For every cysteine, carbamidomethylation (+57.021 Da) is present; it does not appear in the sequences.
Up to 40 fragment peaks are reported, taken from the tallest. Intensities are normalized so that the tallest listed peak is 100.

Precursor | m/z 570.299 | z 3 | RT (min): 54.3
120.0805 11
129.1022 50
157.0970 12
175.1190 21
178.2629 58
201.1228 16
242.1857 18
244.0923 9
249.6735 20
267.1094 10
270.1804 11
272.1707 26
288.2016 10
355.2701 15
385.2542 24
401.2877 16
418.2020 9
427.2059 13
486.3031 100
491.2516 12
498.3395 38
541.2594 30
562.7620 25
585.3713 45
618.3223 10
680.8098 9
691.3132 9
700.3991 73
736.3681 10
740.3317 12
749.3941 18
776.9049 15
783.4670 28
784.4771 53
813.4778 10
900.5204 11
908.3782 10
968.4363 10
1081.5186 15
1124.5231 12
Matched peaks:
  175.1190 y1
  272.1707 y2
  385.2542 y3
  486.3031 y4
  585.3713 y5
  700.3991 y6
  813.4778 y7
  900.5204 y8
  776.9049 y13^2+
  157.0970 b1
  1124.5231 b9
  562.7620 b9^2+
  129.1022 a1
  201.1228 SL internal
  267.1094 EH internal
Possible identities:
1) [Carbamyl]-IKEHEESLDVTIPR	75%

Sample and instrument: The sample analysed here came from Mus musculus. Experimental condition: material: liver; time: adult; extract: 80S ribosome (monosome) proteins. The proteins were cleaved with trypsin. Fragment spectra were generated by HCD and measured on Orbitrap Fusion Lumos.